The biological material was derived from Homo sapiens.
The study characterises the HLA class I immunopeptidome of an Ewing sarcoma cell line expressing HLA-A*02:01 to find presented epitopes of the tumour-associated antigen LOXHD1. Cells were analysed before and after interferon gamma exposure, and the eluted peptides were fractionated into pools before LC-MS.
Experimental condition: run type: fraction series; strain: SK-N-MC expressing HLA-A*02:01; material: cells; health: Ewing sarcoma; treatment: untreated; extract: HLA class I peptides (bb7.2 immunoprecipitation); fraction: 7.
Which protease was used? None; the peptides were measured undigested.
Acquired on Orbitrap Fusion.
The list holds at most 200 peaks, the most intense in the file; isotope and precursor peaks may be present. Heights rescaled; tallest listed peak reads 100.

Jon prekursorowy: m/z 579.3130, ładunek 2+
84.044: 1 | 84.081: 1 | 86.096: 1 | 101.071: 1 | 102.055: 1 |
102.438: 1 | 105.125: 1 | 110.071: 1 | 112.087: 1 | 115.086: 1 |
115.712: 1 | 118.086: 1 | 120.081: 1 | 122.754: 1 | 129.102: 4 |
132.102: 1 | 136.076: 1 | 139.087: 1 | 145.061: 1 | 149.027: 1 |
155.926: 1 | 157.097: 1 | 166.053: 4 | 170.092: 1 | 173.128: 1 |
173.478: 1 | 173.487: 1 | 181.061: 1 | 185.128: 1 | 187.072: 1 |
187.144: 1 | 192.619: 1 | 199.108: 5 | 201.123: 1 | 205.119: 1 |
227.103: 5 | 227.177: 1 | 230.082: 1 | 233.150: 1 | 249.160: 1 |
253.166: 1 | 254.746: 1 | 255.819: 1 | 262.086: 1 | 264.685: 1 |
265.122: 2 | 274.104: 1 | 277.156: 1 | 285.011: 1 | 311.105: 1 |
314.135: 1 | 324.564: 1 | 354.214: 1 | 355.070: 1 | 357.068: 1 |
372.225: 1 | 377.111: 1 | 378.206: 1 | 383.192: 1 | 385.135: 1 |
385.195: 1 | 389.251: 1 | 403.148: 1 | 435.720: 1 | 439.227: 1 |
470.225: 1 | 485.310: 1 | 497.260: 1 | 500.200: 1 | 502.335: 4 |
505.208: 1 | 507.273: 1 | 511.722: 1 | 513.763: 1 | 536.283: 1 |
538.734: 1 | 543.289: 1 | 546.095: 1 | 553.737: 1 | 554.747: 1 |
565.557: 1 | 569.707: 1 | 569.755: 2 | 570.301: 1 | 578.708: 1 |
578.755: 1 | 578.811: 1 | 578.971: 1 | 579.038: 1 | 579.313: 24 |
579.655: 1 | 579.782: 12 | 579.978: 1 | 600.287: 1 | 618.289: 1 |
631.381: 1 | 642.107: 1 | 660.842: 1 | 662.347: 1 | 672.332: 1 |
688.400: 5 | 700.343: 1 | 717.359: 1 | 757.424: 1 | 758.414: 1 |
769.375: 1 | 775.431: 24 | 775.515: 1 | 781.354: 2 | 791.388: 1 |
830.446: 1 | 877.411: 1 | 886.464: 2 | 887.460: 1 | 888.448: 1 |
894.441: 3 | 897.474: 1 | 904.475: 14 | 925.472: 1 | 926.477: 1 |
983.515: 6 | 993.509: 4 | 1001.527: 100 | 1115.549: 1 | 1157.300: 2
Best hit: GVPESGEIRTL
How sure: very strong
Other possibilities: none
Modified residues: none | Molecular formula: C49H84N14O18 | Calculated mass: 1156.6088 Da | Precursor error: +2.3 ppm | Backbone bonds with an ion: 9 of 10 | From protein: DNA fragmentation factor subunit alpha (DFFA, O00273) | Measured neutral mass: 1156.611 Da
Fragment ions:
ion	m/z
y9	1001.527
y7	775.431
precursor^2	579.313
y8	904.475
y9-18	983.515
int PE	227.103
int PE-28	199.108
y6	688.400
y4	502.335
a2	129.102
y8-18	886.464
y3	389.251
imm(L/I)	86.096
int ESG	274.104
b9	925.472
a9	897.474
b2	157.097
int PES	314.135
y7-18	757.424
precursor-18^2	570.301
y5	631.381
b10^2	513.763
y2	233.150
imm(E)	102.055
b4	383.192
int PESGE	500.200
int GE	187.072
b8	769.375
y3-17	372.225
b5	470.225
y1	132.102
int ESGE	403.148
y4-17	485.310
int SG	145.061
imm(R-17)	112.087
b2-18	139.087
imm(E-18)	84.044
y8-18 M+1	887.460
b9 M+1	926.477